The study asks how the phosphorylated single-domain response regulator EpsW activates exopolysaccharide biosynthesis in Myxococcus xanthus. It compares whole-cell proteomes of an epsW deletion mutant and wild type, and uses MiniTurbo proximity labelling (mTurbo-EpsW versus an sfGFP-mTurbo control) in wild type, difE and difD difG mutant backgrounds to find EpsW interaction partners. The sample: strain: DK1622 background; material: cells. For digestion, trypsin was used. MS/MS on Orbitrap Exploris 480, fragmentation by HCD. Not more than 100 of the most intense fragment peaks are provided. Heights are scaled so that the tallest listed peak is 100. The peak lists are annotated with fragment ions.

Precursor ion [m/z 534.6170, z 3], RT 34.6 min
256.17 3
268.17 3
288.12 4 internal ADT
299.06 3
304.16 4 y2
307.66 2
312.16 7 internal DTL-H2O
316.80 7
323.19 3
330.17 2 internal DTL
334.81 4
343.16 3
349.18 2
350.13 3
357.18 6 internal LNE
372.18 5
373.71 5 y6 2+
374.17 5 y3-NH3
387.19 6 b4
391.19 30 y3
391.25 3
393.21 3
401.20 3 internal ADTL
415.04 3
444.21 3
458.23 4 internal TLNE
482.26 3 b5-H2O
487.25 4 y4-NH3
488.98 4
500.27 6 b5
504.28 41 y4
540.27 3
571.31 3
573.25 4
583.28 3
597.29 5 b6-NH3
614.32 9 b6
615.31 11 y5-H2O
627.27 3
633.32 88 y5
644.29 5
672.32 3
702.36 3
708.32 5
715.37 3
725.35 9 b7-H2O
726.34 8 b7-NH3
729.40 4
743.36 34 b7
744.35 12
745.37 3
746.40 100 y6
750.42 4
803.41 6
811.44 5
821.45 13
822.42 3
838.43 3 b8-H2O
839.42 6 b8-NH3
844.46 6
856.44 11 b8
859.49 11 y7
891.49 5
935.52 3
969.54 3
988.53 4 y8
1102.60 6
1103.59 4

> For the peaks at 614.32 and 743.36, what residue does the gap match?
With a residue mass of 129.04, glutamate (E) matches the gap of 129.04.

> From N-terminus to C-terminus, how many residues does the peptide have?
Peptide length = 14 residues.

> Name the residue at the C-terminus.
R, that is, arginine.

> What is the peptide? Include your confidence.
VADTLNEIIELSER
Confidence: 99%

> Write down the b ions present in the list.
b4, b5, b6, b7 and b8.

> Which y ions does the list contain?
y2, y3, y4, y5, y6, y7 and y8.

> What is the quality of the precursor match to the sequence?
The theoretical value, m/z 534.6175, yields a relative error of -1.0 ppm.

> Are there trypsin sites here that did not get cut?
No.